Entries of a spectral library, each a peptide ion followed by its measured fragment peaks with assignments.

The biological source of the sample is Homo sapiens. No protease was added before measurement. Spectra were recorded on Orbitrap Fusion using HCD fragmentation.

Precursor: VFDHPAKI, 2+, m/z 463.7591
  84.044;11
  84.080;50 <K-NH3 immonium>
  86.096;100 <L/I immonium>
  110.071;75 <H immonium>
  120.080;85 <F immonium>
  129.102;97
  132.102;30 <y(1)>
  141.102;11 <PA-CO internal>
  169.097;13 <PA internal>
  173.483;16
  200.139;16 <AK internal>
  219.149;43 <a(2)>
  225.098;15 <DH-CO internal>
  235.118;17 <HP internal>
  247.144;13 <b(2)>
  253.093;24 <DH internal>
  260.197;24 <y(2)>
  288.145;18
  297.192;33 <PAK internal>
  359.028;16
  360.029;17
  361.026;27
  382.151;10
  398.211;17 <b(7)++>
  400.161;22 <FDH internal>
  414.224;20 <y(7)++>
  428.287;62 <y(4)>
  431.087;20
  446.120;13
  447.119;21
  471.235;19 <a(4)>
  499.230;19 <b(4)>
  547.335;10
  565.345;18 <y(5)>
  667.320;10 <b(6)>
  680.372;34 <y(6)>
  696.346;17
  795.415;18 <b(7)>
  813.424;19
  827.441;32 <y(7)>
Confidence in the match: 99%